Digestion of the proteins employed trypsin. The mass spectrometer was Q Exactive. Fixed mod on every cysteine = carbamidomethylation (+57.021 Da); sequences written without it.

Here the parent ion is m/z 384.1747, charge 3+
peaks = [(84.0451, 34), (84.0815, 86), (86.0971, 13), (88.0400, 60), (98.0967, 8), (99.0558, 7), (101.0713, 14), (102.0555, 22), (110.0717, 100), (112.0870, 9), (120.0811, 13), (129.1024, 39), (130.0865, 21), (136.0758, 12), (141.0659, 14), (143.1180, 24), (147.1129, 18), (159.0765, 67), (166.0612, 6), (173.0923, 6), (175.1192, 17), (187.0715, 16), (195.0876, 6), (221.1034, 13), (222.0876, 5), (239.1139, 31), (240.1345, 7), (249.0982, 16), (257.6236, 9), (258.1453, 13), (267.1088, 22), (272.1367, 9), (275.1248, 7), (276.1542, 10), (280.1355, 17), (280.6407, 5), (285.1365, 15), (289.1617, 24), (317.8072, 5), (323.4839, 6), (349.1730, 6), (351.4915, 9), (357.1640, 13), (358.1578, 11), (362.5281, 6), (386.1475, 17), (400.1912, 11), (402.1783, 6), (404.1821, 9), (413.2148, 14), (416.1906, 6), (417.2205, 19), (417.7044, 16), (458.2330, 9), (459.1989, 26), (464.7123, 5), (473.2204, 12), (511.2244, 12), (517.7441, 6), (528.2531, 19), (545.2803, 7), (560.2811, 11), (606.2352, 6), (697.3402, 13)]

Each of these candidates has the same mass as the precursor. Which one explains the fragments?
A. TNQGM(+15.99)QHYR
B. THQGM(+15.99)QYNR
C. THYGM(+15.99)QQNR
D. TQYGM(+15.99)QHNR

THYGM(+15.99)QQNR, listed as C.

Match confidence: confident
Annotated peaks:
| m/z | ion |
|---|---|
| 175.1192 | y1 |
| 289.1617 | y2 |
| 417.2205 | y3 |
| 545.2803 | y4 |
| 239.1139 | b2 |
| 402.1783 | b3 |
| 459.1989 | b4 |
| 606.2352 | b5 |
| 272.1367 | y2-NH3 |
| 400.1912 | y3-NH3 |
| 528.2531 | y4-NH3 |
| 221.1034 | b2-H2O |
| 84.0451 | immonium Q-NH3 |
| 101.0713 | immonium Q |
| 110.0717 | immonium H |
| 112.0870 | immonium R-NH3 |
| 136.0758 | immonium Y |